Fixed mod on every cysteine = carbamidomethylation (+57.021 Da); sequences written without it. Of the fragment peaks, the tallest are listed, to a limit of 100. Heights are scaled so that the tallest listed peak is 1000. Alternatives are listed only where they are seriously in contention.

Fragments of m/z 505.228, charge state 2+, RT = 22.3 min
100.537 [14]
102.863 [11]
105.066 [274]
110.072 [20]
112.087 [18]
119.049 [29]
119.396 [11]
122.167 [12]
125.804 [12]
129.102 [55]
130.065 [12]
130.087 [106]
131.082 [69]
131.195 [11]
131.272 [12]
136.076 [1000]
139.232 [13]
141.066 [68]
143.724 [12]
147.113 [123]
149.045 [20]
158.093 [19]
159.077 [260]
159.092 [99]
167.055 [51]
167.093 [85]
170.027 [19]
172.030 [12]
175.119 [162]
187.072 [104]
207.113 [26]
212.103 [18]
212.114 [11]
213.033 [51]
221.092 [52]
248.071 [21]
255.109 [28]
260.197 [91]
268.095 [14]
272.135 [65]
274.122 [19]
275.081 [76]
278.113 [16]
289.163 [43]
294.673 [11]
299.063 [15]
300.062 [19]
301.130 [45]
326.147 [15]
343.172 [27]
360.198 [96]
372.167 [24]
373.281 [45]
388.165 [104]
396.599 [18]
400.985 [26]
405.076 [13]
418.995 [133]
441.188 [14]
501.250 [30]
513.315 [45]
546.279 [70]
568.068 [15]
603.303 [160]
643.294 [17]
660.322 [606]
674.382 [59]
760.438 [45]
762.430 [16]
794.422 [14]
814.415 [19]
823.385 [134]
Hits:
1. DAYGGWANR (confidence 99%)
Mods: none; Molecular formula: C44H60N14O14; Species: Homo sapiens
Interpreted peaks: 112.087 (imm R-NH3); 136.076 (imm Y); 158.093 (y1-NH3); 159.077 (a2); 159.092 (imm W); 175.119 (y1); 187.072 (b2); 221.092 (int YG); 272.135 (y2-NH3); 278.113 (int YGG); 289.163 (y2); 301.130 (int GGW); 343.172 (y3-NH3); 360.198 (y3); 372.167 (int WAN); 546.279 (y4); 603.303 (y5); 643.294 (y6-NH3); 660.322 (y6); 823.385 (y7)

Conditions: The sample under study is from Homo sapiens. Tissue/cell lysates in RIPA, 50 ug run on SDS-PAGE, 75-150 kDa band excised, in-gel trypsin digestion without alkylation, nanoLC Dionex Ultimate 3000 with Q Exactive PRM. Sample conditions: method: PRM, Q Exactive, gel band 75-150 kDa; material: recombinant human full-length alpha-Klotho protein (control). Method used for fragmentation: HCD.